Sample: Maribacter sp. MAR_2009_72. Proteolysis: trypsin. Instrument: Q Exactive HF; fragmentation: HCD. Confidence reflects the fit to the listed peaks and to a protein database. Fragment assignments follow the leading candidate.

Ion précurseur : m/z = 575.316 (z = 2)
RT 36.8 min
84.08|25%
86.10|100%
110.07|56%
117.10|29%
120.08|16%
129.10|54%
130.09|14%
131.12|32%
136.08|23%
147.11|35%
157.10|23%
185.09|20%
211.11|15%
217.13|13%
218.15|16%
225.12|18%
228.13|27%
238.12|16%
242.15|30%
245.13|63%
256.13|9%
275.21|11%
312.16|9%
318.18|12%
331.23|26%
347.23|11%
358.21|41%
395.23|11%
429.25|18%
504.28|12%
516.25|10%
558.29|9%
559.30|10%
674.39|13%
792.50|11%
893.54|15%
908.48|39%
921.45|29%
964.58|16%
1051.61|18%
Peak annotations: y1+ +K (147.11) | y3+ +GN (318.18) | y5+ +SV (504.28) | y7+ +VA (674.39) | y9+ +SF (908.48) | b2+ +LQ (242.15) | y1-H2O+ (129.10) | y1-NH3+ (130.09) | b2-NH3+ (225.12) | b3-NH3+ (312.16) | b5-NH3+ (558.29) | imm(K-NH3) (84.08) | imm(L/I) (86.10) | imm(F) (120.08)
Leading candidate: LQSFVASVGNK
Assignment confidence: 0.99
Molecular formula: C51H84N14O16 | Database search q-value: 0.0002